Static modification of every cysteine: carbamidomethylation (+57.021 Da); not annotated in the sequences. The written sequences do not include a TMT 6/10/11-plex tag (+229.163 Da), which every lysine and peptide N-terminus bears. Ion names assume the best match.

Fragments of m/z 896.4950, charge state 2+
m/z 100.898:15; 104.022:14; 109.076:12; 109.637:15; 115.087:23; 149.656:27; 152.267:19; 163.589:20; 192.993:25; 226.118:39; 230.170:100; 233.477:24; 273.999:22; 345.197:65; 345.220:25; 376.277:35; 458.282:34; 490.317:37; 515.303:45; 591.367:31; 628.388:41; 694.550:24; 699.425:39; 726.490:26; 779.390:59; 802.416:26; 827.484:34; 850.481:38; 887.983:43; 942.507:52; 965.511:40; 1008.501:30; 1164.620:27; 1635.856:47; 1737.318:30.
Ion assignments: 230.170 [whole tag], 345.197 [b(1)+], 376.277 [y(1)+], 458.282 [b(2)+], 515.303 [b(3)+], 591.367 [y(3)+], 628.388 [b(4)+], 699.425 [b(5)+], 827.484 [b(6)+], 850.481 [y(6)+], 887.983 [prec-NH3++], 942.507 [b(7)+], 965.511 [y(7)+]
Matches:
* DLGLAQDSATNTK	secure, 98%
Mods: only the fixed ones | Theoretical neutral mass: 1790.9780 Da | Precursor mass error: -1.4 ppm | Explained intensity: 50% | Cleavages seen: 9 of 12 | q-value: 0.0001 | Source protein: 3-hydroxyisobutyrate dehydrogenase (HIBADH, A0ABI7XB76) | Measured neutral mass: 1790.975 Da

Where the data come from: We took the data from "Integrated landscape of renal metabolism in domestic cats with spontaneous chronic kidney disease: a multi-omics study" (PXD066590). Organism: Felis catus. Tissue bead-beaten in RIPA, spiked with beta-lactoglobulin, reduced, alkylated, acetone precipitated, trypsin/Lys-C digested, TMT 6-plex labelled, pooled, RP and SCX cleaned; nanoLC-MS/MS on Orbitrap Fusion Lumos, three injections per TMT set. Recorded for this sample: material: kidney medulla. Peptides were produced with trypsin as the protease. Recorded on Orbitrap Fusion Lumos.